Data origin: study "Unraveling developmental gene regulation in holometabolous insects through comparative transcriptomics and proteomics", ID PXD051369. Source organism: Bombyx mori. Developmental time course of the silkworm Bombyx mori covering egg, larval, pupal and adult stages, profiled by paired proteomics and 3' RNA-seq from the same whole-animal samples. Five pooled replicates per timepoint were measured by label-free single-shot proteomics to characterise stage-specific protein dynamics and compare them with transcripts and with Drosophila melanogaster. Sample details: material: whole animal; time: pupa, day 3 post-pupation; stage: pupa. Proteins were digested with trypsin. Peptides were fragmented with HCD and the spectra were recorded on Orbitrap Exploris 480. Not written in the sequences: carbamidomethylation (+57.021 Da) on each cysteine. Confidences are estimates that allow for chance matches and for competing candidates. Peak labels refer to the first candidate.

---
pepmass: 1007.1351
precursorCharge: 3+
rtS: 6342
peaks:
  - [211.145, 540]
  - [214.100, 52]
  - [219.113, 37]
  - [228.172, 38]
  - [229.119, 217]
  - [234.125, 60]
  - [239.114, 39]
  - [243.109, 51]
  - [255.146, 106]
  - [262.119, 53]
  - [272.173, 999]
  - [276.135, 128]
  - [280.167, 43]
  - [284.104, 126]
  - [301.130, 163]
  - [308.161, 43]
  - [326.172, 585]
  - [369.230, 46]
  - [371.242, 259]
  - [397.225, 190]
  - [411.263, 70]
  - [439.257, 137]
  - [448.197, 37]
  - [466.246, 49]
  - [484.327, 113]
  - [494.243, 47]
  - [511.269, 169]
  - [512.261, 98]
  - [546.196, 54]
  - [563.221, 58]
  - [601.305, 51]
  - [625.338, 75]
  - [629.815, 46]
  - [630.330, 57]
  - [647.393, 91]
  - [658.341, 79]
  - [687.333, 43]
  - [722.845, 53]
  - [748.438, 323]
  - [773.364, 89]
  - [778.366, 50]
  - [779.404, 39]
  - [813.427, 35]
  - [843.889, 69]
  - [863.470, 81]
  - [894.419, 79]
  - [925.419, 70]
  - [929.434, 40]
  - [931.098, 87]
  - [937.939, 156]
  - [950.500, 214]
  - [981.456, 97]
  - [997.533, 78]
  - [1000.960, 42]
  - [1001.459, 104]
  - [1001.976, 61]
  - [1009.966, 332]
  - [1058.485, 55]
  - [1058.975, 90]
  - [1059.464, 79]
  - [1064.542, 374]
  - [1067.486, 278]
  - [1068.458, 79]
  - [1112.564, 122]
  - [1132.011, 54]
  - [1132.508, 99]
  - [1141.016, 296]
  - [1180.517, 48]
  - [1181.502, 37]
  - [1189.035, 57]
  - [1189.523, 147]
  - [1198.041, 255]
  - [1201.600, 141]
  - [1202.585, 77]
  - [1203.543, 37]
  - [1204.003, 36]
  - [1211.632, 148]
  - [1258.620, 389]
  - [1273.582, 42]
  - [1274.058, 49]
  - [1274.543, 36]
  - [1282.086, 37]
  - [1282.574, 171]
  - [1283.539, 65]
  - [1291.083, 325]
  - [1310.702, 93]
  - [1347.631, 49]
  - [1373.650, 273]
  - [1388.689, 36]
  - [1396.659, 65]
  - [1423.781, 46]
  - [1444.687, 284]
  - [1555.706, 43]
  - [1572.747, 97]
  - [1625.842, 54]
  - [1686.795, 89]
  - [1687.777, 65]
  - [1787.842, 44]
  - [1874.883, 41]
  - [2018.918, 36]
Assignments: 272.173: y2 +PR; 371.242: y3 +V; 484.327: y4 +L; 647.393: y5 +Y; 748.438: y6 +T; 863.470: y7 +D; 950.500: y8 +S; 1064.542: y9 +N; 1201.600: y10 +H; 601.305: y10^2+; 1258.620: y11 +G; 629.815: y11^2+; 1373.650: y12 +D; 687.333: y12^2+; 1444.687: y13 +A; 722.845: y13^2+; 1572.747: y14 +Q; 1686.795: y15 +N; 843.889: y15^2+; 1787.842: y16 +T; 894.419: y16^2+; 1874.883: y17 +S; 937.939: y17^2+; 981.456: y18^2+ +S; 2018.918: y19 +G; 1009.966: y19^2+; 1067.486: y20^2+ +D; 1141.016: y21^2+ +F; 1198.041: y22^2+ +N; 1291.083: y23^2+ +W; 1347.631: y24^2+ +I; 931.098: y25^3+ +P; 229.119: b2 +DL; 326.172: b3 +P; 439.257: b4 +I; 625.338: b5 +W; 255.146: y2-NH3; 1555.706: y14-NH3; 778.366: y14-NH3^2+; 929.434: y17-NH3^2+; 1000.960: y19-H2O^2+; 1058.975: y20-NH3^2+; 1132.011: y21-H2O^2+; 1132.508: y21-NH3^2+; 1189.035: y22-H2O^2+; 1189.523: y22-NH3^2+; 1282.574: y23-NH3^2+; 308.161: b3-H2O; 411.263: a4; 211.145: internal LP; 234.125: internal NF-CO; 243.109: internal NQ; 262.119: internal NF; 301.130: internal WN; 397.225: internal PIW; 448.197: internal WNF; 511.269: internal PIWN; 658.341: internal PIWNF; 773.364: internal PIWNFD
Best hit: DLPIWNFDGSSTNQADGHNSDTYLVPR (very high, 99%)
Formula: C131H191N37O46 | Calculated mass: 3018.3744 Da | Backbone bonds with an ion: 24 of 26 | Residues the ladder does not order: D1-L2, P26-R27